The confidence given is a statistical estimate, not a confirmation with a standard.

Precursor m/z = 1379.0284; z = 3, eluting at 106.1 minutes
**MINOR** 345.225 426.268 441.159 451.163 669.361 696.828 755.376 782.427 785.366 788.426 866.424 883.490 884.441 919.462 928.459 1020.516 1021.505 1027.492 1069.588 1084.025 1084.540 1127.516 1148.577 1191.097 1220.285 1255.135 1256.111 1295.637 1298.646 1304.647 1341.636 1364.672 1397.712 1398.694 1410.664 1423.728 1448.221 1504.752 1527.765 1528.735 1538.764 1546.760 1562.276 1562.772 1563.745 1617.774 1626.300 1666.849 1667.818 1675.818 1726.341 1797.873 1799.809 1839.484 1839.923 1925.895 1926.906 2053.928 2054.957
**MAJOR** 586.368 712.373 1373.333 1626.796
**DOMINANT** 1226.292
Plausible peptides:
  (ac)-AETDPKTVQDLTSVVQTLLQQMQDKFQTMSDQIIGR (secure)
Modifications: acetylation on the N-terminus; Molecular formula: C176H292N48O62S2; Mass error: +0.5 ppm; Matched intensity: 62%; Bond coverage: 24 of 35; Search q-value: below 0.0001; Neutral mass: 4134.063 Da; Stretches of unproven order: A1-T7, S13-V14, S30-D31, Q32-I33, I34-R36
What each peak is: y3 = 345.225, int. PKTV = 426.268, b4-H2O = 441.159, y5 = 586.368, y12++ = 712.373, b14-H2O++ = 755.376, b7 = 785.366, y7 = 788.426, b8-H2O = 866.424, b8 = 884.441, y8 = 919.462, b17++ = 928.459, y9 = 1020.516, y17++ = 1027.492, y18++ = 1084.025, b10 = 1127.516, y10 = 1148.577, y20++ = 1191.097, y21++ = 1255.135, y11 = 1295.637, y22++ = 1304.647, b12 = 1341.636, parent-NH3+++ = 1373.333, y24++ = 1397.712, b13-H2O = 1410.664, y12 = 1423.728, y25++ = 1448.221, y26++ = 1504.752, b14 = 1527.765, y13 = 1538.764, y27++ = 1562.276, y27++ M+1 = 1562.772, y28++ = 1626.300, b15 = 1626.796, y14 = 1666.849, y15 = 1797.873, y16 = 1925.895, y16 M+1 = 1926.906

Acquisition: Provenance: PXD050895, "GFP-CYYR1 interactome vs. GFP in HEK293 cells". The sample is from Homo sapiens. Sample conditions: strain: HEK293; material: cell lysate; extract: GFP-Trap affinity pull-down. Digestion protease: trypsin. These are HCD spectra acquired on Q Exactive HF-X.